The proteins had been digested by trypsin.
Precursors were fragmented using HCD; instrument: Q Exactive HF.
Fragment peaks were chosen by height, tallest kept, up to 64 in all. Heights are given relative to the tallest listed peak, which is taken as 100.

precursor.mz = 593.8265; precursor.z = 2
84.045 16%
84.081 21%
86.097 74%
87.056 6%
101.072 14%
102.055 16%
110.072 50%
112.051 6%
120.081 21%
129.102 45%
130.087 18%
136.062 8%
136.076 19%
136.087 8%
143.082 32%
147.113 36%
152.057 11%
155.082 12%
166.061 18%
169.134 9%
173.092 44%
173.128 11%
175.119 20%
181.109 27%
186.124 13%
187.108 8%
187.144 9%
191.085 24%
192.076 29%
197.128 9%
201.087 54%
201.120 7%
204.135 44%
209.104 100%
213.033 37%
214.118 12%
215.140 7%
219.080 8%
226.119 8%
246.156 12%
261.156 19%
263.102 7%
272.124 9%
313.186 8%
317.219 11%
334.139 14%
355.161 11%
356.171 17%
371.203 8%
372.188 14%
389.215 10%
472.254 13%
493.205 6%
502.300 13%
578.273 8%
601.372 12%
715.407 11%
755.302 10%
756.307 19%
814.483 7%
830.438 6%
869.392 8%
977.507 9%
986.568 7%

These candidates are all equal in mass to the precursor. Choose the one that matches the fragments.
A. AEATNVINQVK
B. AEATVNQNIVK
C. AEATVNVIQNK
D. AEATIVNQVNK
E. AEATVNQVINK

Answer: C, AEATVNVIQNK.

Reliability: very strong
Peak annotations:
| m/z | ion |
|---|---|
| 147.113 | y1 |
| 261.156 | y2 |
| 389.215 | y3 |
| 502.300 | y4 |
| 601.372 | y5 |
| 715.407 | y6 |
| 814.483 | y7 |
| 986.568 | y9 |
| 201.087 | b2 |
| 272.124 | b3 |
| 129.102 | y1-H2O |
| 130.087 | y1-NH3 |
| 371.203 | y3-H2O |
| 372.188 | y3-NH3 |
| 355.161 | b4-H2O |
| 173.092 | a2 |
| 313.186 | int VNV |
| 84.045 | imm E-H2O |
| 84.081 | imm K-NH3 |
| 86.097 | imm L/I |
| 87.056 | imm N |
| 101.072 | imm Q |
| 102.055 | imm E |